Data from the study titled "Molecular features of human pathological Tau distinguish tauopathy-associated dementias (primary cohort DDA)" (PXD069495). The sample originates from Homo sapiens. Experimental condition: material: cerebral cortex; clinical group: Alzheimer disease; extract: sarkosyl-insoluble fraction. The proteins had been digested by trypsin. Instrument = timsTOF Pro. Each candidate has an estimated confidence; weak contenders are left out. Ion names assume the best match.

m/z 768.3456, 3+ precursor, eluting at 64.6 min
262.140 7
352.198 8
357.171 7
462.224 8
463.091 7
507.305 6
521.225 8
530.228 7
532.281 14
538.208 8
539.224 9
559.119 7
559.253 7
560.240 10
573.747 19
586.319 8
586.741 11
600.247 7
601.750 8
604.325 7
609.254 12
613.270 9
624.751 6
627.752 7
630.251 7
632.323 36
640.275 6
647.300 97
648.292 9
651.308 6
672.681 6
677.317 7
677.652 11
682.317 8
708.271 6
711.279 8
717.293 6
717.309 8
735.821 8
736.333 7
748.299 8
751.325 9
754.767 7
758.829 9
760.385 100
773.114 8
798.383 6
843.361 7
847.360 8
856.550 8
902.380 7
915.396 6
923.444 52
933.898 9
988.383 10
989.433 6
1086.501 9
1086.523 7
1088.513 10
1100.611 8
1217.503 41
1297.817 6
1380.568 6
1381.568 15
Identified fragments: 532.281: y4 | 647.300: y5 | 760.385: y6 | 923.444: y7 | 462.224: y7²⁺ | 1086.501: y8 | 717.309: b6 | 573.747: b10²⁺ | 1217.503: b11 | 609.254: b11²⁺ | 1380.568: b12 | 600.247: b11-H2O²⁺
Rank 1: SSEYHLEDNAAYYLN(+0.98)DLER
Conf.: 0.90
Other possibilities: none in contention
PTMs: deamidation on N15; Monoisotopic mass: 2302.0026 Da; Precursor mass error: +5.4 ppm; Explained intensity: 46%; Backbone bonds with an ion: 7 of 18; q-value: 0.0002; Precursor neutral mass: 2302.015 Da; Residues whose order the peaks leave open: S1-L6, E7-A10, D16-R19